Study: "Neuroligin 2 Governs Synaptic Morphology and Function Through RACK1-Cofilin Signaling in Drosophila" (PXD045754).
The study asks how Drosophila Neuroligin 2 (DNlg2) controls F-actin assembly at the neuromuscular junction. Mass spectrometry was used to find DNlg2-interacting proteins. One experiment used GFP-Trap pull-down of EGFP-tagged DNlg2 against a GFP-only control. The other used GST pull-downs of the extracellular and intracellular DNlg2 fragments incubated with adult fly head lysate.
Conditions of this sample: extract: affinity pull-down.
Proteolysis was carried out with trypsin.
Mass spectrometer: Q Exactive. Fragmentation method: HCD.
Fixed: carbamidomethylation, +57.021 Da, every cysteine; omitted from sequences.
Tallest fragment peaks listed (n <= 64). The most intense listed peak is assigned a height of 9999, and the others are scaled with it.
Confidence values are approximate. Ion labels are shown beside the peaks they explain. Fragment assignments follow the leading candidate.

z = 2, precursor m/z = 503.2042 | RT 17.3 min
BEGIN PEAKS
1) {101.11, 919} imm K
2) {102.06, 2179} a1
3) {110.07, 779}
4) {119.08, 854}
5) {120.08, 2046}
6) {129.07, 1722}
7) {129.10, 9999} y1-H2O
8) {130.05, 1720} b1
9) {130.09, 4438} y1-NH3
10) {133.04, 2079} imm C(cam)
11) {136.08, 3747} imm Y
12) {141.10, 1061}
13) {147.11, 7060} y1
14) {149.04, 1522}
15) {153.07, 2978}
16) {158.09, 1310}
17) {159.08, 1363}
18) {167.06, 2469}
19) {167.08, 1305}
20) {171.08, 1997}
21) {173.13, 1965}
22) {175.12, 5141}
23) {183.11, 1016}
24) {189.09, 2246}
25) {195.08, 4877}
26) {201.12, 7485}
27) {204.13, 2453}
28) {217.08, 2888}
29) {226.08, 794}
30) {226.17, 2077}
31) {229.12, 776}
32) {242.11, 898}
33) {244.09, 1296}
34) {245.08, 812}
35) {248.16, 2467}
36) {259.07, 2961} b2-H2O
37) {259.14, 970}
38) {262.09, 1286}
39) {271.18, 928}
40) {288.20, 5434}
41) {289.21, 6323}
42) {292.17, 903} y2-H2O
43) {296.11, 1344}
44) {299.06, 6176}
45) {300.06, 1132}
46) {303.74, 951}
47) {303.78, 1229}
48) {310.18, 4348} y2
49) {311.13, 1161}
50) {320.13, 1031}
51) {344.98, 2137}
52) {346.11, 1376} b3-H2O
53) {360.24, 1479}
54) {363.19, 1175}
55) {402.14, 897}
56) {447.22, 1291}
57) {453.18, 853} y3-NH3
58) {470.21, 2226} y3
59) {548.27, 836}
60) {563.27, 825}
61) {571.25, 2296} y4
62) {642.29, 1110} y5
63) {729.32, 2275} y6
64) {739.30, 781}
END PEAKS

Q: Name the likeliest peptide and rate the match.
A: [+42.0106]-SM[+15.9949]SATCYK [almost certain]